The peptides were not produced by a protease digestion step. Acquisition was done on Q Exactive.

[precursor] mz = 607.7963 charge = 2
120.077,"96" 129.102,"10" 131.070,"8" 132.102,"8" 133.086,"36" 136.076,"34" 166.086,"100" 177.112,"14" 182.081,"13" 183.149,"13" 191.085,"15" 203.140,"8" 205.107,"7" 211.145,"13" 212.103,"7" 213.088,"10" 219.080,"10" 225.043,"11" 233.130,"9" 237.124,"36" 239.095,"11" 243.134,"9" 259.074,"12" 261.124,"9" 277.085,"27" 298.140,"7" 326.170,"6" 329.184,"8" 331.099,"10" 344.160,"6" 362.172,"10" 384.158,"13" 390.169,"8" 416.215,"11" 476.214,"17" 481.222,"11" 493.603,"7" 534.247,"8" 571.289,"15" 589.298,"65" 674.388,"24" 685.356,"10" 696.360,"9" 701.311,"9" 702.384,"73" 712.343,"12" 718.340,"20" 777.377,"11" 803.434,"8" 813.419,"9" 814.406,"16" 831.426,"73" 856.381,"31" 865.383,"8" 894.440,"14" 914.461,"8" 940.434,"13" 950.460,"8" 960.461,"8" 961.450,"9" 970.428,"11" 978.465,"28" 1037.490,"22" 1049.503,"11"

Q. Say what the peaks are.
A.
mz,ion
166.086,y1
237.124,y2
384.158,y3
211.145,b2
589.298,b5
702.384,b6
831.426,b7
978.465,b8
1049.503,b9
777.377,y7-CH4SO
1037.490,y9-CH4SO
571.289,b5-H2O
685.356,b6-NH3
813.419,b7-H2O
814.406,b7-NH3
914.461,b8-CH4SO
183.149,a2
674.388,a6
803.434,a7
950.460,a8
191.085,int(M[+15.9949]A-CO)
219.080,int(M[+15.9949]A)
233.130,int(PY-CO)
243.134,int(LE)
259.074,int(EM[+15.9949]-H2O)
261.124,int(PY)
277.085,int(EM[+15.9949])
329.184,int(TNL)
344.160,int(PYT-H2O)
362.172,int(PYT)
390.169,int(LEM[+15.9949])
476.214,int(PYTN)
718.340,int(PYTNLE)
136.076,immonium Y

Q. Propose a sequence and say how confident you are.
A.
#1 LPYTNLEM[+15.9949]AF 99%

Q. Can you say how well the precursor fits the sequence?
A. The calculated m/z equals 607.7917; accordingly, the error equals +7.5 ppm.

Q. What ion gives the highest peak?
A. Peak at m/z 166.086, assigned y1: the last residue (F), charge 1+.